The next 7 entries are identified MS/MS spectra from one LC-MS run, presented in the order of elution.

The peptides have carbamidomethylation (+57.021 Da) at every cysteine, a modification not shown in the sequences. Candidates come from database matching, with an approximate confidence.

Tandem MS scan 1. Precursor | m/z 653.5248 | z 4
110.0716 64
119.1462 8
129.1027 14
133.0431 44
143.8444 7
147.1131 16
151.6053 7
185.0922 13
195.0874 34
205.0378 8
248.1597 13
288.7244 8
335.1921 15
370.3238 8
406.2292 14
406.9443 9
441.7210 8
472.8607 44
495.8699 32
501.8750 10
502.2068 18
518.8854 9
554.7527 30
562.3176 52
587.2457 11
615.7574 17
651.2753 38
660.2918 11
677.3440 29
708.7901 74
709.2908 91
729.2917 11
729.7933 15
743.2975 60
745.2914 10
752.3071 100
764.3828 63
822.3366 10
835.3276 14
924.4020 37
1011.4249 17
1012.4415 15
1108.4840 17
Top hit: HGPSSSHMHNTGADSPSCSN(+0.98)GVASTK
Match probability: 90%
Runners-up: nothing close
Modified residues: deamidation on N20
Intensity explained: 85%
Cleavages seen: 15 of 25
Assignments: immonium H = 110.0716, y1-H2O = 129.1027, immonium C(cam) = 133.0431, y1 = 147.1131, internal-PS = 185.0922, b2 = 195.0874, y2 = 248.1597, y3 = 335.1921, y4 = 406.2292, b14^3+ = 472.8607, b15^3+ = 501.8750, b15^3+ 13C = 502.2068, y11^2+ = 554.7527, y6 = 562.3176, b11^2+ = 587.2457, b12^2+ = 615.7574, b13^2+ = 651.2753, y7 = 677.3440, b14^2+ = 708.7901, b14^2+ 13C = 709.2908, b15-H2O^2+ = 743.2975, b15^2+ = 752.3071, y8 = 764.3828, b25^3+ = 822.3366, b17-H2O^2+ = 835.3276, y9 = 924.4020, y10 = 1011.4249, y11 = 1108.4840

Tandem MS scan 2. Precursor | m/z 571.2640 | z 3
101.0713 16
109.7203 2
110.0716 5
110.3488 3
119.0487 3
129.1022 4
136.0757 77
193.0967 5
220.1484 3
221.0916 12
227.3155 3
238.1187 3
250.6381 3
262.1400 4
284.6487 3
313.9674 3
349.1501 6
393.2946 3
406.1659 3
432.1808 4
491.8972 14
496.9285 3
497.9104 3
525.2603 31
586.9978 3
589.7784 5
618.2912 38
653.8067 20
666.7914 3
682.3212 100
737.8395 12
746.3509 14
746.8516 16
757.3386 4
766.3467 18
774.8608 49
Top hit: YGQGAGEGSTREWASR
Match probability: 90%
Runners-up: nothing close
Modified residues: none
Intensity explained: 84%
Cleavages seen: 7 of 15
Assignments: immonium Q = 101.0713, immonium Y = 136.0757, a2 = 193.0967, b2 = 221.0916, b3 = 349.1501, y9^2+ = 525.2603, y10^2+ = 589.7784, y11^2+ = 618.2912, y12^2+ = 653.8067, y13^2+ = 682.3212, y14-NH3^2+ = 737.8395, y14^2+ = 746.3509, y14^2+ 13C = 746.8516, y15-NH3^2+ = 766.3467, y15^2+ = 774.8608

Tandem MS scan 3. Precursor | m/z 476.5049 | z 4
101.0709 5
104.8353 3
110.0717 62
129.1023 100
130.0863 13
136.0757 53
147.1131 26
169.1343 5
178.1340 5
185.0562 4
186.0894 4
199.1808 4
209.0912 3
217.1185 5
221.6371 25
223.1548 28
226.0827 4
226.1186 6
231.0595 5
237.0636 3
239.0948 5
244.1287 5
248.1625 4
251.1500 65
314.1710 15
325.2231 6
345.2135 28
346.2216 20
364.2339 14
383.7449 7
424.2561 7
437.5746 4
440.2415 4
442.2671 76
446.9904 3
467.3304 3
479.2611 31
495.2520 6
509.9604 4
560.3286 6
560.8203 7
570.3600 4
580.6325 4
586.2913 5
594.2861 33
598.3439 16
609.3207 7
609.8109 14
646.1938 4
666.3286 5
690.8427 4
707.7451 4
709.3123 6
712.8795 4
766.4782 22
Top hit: HLLDDN(+0.98)GQDKPVKPPTK
Match probability: 90%
Runners-up: HLLDDNGQ(+0.98)DKPVKPPTK, probability 10%
The peaks do not settle the modification site.
Modified residues: deamidation on N6
Intensity explained: 76%
Cleavages seen: 11 of 16
Assignments, taking the likeliest candidate: immonium Q = 101.0709, immonium H = 110.0717, y1-H2O = 129.1023, y1-NH3 = 130.0863, y1 = 147.1131, internal-GQ = 186.0894, y4^2+ = 221.6371, a2 = 223.1548, internal-DD = 231.0595, internal-DK = 244.1287, y2 = 248.1625, b2 = 251.1500, internal-KPV = 325.2231, y3 = 345.2135, b3-H2O = 346.2216, b3 = 364.2339, y7^2+ = 383.7449, y4-H2O = 424.2561, y4 = 442.2671, b4 = 479.2611, y10-H2O^2+ = 560.3286, y10-NH3^2+ = 560.8203, y5 = 570.3600, b16^3+ = 586.2913, b5 = 594.2861, b6 = 709.3123, y13^2+ = 712.8795, y7 = 766.4782

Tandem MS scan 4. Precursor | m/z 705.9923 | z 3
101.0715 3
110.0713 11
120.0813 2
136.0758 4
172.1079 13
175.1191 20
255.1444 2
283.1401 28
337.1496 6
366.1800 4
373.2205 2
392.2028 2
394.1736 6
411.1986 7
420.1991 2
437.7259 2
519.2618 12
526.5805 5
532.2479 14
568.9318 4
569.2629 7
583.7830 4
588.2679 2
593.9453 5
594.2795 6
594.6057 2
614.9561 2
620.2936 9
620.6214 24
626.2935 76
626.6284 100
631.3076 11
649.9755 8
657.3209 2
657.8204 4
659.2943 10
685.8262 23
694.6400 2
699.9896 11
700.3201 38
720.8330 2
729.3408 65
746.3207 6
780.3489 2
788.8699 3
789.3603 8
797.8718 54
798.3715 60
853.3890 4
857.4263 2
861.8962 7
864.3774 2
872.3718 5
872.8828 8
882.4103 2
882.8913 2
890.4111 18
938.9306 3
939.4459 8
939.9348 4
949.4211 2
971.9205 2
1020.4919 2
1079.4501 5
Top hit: (-17.03)-QGAPGQHSGFEYSRSGNPTR
Match probability: 99%
Runners-up: nothing close
Modified residues: cyclisation to pyroglutamate on the N-terminus
Intensity explained: 82%
Cleavages seen: 14 of 19
Assignments: immonium Q = 101.0715, immonium H = 110.0713, immonium F = 120.0813, immonium Y = 136.0758, y1 = 175.1191, internal-PGQ = 283.1401, b4 = 337.1496, a5 = 366.1800, y3 = 373.2205, b5 = 394.1736, internal-PGQH = 420.1991, y8^2+ = 437.7259, y9^2+ = 519.2618, y10^2+ = 583.7830, y17^3+ = 626.2935, y17^3+ 13C = 626.6284, y6 = 631.3076, y18^3+ = 649.9755, y11^2+ = 657.3209, b7 = 659.2943, y12^2+ = 685.8262, p-H2O^3+ = 699.9896, p-NH3^3+ = 700.3201, y13-NH3^2+ = 720.8330, y13^2+ = 729.3408, b8 = 746.3207, y14-H2O^2+ = 788.8699, y14-NH3^2+ = 789.3603, y14^2+ = 797.8718, y14^2+ 13C = 798.3715, y15-NH3^2+ = 853.3890, y8-NH3 = 857.4263, y15^2+ = 861.8962, b17^2+ = 872.3718, y16^2+ = 890.4111, y17^2+ = 938.9306, y9-NH3 = 1020.4919, b11 = 1079.4501

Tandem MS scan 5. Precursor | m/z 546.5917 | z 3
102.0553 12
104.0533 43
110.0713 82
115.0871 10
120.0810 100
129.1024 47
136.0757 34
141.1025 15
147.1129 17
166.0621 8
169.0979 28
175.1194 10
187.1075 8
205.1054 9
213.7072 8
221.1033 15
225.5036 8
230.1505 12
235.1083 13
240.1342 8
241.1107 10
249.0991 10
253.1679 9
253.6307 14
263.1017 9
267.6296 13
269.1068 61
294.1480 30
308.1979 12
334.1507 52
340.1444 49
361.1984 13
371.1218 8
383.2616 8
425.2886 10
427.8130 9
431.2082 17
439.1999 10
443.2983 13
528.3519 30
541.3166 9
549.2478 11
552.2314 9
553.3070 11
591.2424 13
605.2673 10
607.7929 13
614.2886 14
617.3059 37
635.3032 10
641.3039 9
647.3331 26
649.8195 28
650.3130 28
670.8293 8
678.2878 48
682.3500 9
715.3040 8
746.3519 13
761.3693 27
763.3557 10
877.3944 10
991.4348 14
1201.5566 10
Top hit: MHAPPINMESVHM(+15.99)K
Match probability: 99%
Runners-up: nothing close
Modified residues: oxidation on M13
Intensity explained: 52%
Cleavages seen: 10 of 13
Assignments: immonium E = 102.0553, immonium M = 104.0533, immonium H = 110.0713, y1-H2O = 129.1024, internal-AP-CO = 141.1025, y1 = 147.1129, internal-AP = 169.0979, internal-SV = 187.1075, y2-CH4SO = 230.1505, a2 = 241.1107, b5^2+ = 267.6296, b2 = 269.1068, y2 = 294.1480, internal-PPI = 308.1979, b3 = 340.1444, y3 = 431.2082, y7^2+ = 439.1999, y5-CH4SO = 553.3070, y5 = 617.3059, y11-NH3^2+ = 641.3039, b6 = 647.3331, y11^2+ = 649.8195, y6-CH4SO = 682.3500, y6 = 746.3519, b7 = 761.3693, y7 = 877.3944, y8 = 991.4348

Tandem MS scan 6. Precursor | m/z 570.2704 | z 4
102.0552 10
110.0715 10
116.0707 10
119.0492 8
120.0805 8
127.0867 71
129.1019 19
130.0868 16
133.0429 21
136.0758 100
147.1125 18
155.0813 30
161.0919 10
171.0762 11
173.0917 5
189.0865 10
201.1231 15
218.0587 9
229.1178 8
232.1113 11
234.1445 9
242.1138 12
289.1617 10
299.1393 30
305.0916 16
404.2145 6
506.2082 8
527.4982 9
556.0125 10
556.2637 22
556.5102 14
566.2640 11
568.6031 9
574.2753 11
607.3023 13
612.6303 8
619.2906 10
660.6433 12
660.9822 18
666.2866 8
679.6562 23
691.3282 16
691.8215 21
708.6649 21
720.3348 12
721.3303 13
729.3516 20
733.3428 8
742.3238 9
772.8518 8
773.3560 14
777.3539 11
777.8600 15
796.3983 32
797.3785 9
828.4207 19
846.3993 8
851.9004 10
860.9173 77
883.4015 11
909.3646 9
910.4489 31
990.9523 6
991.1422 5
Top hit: GPSGCVESLEVTCRRADAGEK
Match probability: 90%
Runners-up: nothing close
Modified residues: only the fixed ones
Intensity explained: 56%
Cleavages seen: 9 of 20
Assignments: immonium E = 102.0552, a2 = 127.0867, y1-H2O = 129.1019, y1-NH3 = 130.0868, immonium C(cam) = 133.0429, y1 = 147.1125, b2 = 155.0813, internal-SL = 201.1231, internal-GC = 218.0587, internal-VE = 229.1178, b3 = 242.1138, b4 = 299.1393, internal-SGC = 305.0916, y4 = 404.2145, y20^4+ = 556.0125, y20^4+ 13C = 556.2637, y20^4+ 13C2 = 556.5102, y15^3+ = 574.2753, y16^3+ = 607.3023, y17^3+ = 660.6433, y17^3+ 13C = 660.9822, y18^3+ = 679.6562, y19^3+ = 708.6649, y7-NH3 = 729.3516, y14^2+ = 796.3983, y15^2+ = 860.9173, y16^2+ = 910.4489

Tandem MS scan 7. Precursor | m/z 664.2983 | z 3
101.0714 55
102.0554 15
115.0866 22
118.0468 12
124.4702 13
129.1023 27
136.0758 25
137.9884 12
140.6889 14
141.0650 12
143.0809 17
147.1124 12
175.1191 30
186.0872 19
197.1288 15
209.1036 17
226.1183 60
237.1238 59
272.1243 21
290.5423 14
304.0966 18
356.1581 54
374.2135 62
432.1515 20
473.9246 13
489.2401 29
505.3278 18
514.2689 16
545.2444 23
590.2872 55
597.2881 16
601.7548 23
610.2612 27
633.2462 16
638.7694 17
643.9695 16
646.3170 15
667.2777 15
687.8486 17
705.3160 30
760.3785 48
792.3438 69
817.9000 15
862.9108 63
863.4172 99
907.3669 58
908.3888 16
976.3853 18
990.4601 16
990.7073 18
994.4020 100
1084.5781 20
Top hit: GADGMILGGPQSDSDTDAQR
Match probability: 99%
Runners-up: nothing close
Modified residues: none
Intensity explained: 47%
Cleavages seen: 13 of 19
Assignments: a2 = 101.0714, y1 = 175.1191, internal-PQ = 226.1183, internal-DGM = 304.0966, y3 = 374.2135, b5 = 432.1515, y4 = 489.2401, b6 = 545.2444, y5 = 590.2872, y11-NH3^2+ = 601.7548, y11^2+ = 610.2612, y12^2+ = 638.7694, y13^2+ = 667.2777, y6 = 705.3160, y7 = 792.3438, y8 = 907.3669, y9-H2O = 976.3853, y9 = 994.4020

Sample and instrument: Sample from Homo sapiens. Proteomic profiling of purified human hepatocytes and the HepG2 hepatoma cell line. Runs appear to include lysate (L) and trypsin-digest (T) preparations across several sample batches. Sample details: method: Q Exactive, LC-MS/MS. Proteolytic enzyme: trypsin. The method of fragmentation was HCD.